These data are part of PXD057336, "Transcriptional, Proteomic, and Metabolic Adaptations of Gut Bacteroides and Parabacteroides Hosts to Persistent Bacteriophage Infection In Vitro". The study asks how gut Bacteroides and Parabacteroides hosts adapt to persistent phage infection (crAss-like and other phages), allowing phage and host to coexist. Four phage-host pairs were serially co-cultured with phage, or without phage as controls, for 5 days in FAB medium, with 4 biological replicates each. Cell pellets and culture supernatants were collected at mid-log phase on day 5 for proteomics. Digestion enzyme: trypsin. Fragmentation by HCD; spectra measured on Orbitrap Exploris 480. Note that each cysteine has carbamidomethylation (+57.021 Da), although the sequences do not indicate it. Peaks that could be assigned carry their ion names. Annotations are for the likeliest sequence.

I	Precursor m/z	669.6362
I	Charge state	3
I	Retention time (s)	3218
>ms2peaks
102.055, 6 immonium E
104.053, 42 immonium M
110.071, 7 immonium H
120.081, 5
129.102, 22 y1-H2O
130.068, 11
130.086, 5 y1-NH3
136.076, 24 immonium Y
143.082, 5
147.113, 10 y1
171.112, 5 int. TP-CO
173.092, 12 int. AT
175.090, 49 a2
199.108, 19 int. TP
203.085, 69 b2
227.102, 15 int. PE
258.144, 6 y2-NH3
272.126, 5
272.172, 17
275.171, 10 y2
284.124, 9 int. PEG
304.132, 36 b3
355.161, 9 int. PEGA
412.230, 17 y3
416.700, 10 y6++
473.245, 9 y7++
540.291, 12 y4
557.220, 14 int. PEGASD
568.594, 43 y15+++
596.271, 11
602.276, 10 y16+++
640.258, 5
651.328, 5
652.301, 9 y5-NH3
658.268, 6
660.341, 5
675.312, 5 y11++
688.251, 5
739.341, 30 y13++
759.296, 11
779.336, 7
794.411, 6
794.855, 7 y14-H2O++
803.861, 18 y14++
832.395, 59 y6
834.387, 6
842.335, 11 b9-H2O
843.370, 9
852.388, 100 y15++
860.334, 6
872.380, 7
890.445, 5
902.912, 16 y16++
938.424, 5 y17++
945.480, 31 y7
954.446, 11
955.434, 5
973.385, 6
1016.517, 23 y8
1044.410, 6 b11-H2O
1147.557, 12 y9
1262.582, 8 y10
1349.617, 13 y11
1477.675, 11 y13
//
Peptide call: MATPEGASDMALYEQHQK (very high, 99%)
Mods: none; Theoretical neutral mass: 2005.8874 Da; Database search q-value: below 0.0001; Residues whose order the peaks leave open: G6-A7, Y13-E14